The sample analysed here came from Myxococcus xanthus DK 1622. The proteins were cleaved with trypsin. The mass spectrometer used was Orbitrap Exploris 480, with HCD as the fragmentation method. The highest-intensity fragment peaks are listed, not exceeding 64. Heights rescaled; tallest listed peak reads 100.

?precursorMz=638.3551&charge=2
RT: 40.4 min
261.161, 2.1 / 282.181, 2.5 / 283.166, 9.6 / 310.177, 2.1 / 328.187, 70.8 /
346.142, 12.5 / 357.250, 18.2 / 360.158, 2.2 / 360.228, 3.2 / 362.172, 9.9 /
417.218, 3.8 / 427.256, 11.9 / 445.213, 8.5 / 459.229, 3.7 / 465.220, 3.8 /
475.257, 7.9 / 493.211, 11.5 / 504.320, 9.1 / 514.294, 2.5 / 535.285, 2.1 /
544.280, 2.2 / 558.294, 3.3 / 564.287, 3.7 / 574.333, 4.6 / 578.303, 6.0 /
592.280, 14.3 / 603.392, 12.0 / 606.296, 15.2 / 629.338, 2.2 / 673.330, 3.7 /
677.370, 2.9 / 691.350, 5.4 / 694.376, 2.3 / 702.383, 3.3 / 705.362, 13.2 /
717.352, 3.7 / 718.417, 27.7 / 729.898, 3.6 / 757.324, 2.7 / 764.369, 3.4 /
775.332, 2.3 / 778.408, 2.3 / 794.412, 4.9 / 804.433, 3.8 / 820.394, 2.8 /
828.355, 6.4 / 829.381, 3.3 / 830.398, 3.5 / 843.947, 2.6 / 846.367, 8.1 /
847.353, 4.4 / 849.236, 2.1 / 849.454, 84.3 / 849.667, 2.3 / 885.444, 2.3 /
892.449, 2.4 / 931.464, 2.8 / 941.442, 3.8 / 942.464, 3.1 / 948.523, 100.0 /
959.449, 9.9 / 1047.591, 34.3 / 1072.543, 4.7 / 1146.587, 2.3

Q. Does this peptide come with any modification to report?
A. No modification to report.

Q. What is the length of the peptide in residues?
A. 11 residues long.

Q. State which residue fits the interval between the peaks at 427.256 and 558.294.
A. A difference of 131.038 is observed; it matches methionine (M), residue mass 131.040.

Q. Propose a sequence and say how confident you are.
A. DLVVMDVFLPK
Est. probability: 0.99

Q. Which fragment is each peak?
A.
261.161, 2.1 [int FL] / 282.181, 2.5 [none] / 283.166, 9.6 [none] / 310.177, 2.1 [b3-H2O] / 328.187, 70.8 [b3] /
346.142, 12.5 [int VMD] / 357.250, 18.2 [y3] / 360.158, 2.2 [none] / 360.228, 3.2 [int VFL] / 362.172, 9.9 [int DVF] /
417.218, 3.8 [none] / 427.256, 11.9 [b4] / 445.213, 8.5 [int VVMD] / 459.229, 3.7 [none] / 465.220, 3.8 [none] /
475.257, 7.9 [int DVFL] / 493.211, 11.5 [int MDVF] / 504.320, 9.1 [y4] / 514.294, 2.5 [none] / 535.285, 2.1 [none] /
544.280, 2.2 [none] / 558.294, 3.3 [b5] / 564.287, 3.7 [none] / 574.333, 4.6 [none] / 578.303, 6.0 [none] /
592.280, 14.3 [none] / 603.392, 12.0 [y5] / 606.296, 15.2 [none] / 629.338, 2.2 [none] / 673.330, 3.7 [b6] /
677.370, 2.9 [none] / 691.350, 5.4 [none] / 694.376, 2.3 [none] / 702.383, 3.3 [none] / 705.362, 13.2 [none] /
717.352, 3.7 [none] / 718.417, 27.7 [y6] / 729.898, 3.6 [none] / 757.324, 2.7 [none] / 764.369, 3.4 [none] /
775.332, 2.3 [none] / 778.408, 2.3 [none] / 794.412, 4.9 [none] / 804.433, 3.8 [none] / 820.394, 2.8 [none] /
828.355, 6.4 [none] / 829.381, 3.3 [none] / 830.398, 3.5 [none] / 843.947, 2.6 [none] / 846.367, 8.1 [none] /
847.353, 4.4 [none] / 849.236, 2.1 [none] / 849.454, 84.3 [y7] / 849.667, 2.3 [none] / 885.444, 2.3 [none] /
892.449, 2.4 [none] / 931.464, 2.8 [none] / 941.442, 3.8 [none] / 942.464, 3.1 [none] / 948.523, 100.0 [y8] /
959.449, 9.9 [none] / 1047.591, 34.3 [y9] / 1072.543, 4.7 [none] / 1146.587, 2.3 [none]

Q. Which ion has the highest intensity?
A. What appears at m/z 948.523 is y8, namely the last 8 residues (VMDVFLPK), charge 1+.

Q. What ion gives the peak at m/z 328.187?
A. The peak at m/z 328.187 belongs to b3, i.e. the first 3 residues (DLV), charge 1+.